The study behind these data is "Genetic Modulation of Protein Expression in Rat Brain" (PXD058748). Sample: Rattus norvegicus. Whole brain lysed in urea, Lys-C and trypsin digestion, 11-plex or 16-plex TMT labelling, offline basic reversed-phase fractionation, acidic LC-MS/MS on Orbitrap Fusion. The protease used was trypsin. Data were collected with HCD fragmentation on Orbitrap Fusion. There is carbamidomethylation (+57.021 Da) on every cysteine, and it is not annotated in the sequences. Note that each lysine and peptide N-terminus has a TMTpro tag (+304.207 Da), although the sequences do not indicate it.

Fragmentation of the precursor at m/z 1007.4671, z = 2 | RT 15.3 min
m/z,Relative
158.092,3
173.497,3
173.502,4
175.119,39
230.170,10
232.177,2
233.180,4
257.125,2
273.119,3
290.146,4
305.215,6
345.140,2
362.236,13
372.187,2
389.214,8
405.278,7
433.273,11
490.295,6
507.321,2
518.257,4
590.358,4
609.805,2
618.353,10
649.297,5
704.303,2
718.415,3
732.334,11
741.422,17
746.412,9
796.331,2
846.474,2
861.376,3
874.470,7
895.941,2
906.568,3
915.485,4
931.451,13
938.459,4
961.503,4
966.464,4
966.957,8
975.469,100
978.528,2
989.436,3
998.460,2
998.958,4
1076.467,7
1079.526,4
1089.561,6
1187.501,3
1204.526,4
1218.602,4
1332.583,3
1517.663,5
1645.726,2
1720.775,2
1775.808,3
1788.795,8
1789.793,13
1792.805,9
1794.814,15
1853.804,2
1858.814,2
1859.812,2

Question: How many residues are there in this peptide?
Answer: Length: 15 residues.

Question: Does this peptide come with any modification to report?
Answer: Yes, specifically oxidation on M10.

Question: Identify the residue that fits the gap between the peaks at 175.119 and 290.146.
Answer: gap=115.027; residue=aspartate (D); residue mass=115.027

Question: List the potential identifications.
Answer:
1. GAGQQQSQEM(+15.99)MEVDR, 0.95

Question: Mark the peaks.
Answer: y(1)-NH3 (158.092), y(1) (175.119), internal AGQ (257.125), y(2)-NH3 (273.119), y(2) (290.146), tag ion (305.215), internal SQE (345.140), b(1) (362.236), y(3)-NH3 (372.187), y(3) (389.214), a(2) (405.278), b(2) (433.273), b(3) (490.295), y(4) (518.257), a(4) (590.358), b(4) (618.353), y(5) (649.297), a(5) (718.415), y(6)-CH4SO (732.334), b(5) (746.412), y(6) (796.331), a(6) (846.474), y(7)-CH4SO (861.376), b(6) (874.470), b(7) (961.503), p-CH4SO++ (975.469), y(8)-CH4SO (989.436), p-H2O++ (998.460), p-NH3++ (998.958), y(9)-CH4SO (1076.467), b(8) (1089.561), y(10)-CH4SO (1204.526), b(9) (1218.602), y(11)-CH4SO (1332.583), y(13)-CH4SO (1517.663), b(14)-CH4SO (1775.808)

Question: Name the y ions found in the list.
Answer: y1, y2, y3, y4, y5 and y6.